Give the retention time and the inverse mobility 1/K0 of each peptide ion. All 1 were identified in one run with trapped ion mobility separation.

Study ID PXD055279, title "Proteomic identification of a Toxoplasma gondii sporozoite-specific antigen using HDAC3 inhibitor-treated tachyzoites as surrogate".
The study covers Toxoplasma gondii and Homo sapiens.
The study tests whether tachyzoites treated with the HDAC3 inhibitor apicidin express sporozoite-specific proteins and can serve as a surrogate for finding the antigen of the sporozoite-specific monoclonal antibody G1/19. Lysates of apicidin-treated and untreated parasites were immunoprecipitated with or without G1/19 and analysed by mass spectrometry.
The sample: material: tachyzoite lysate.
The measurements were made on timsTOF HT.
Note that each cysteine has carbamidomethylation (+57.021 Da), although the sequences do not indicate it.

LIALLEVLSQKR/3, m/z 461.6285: 15.8 min, 1/K0 0.841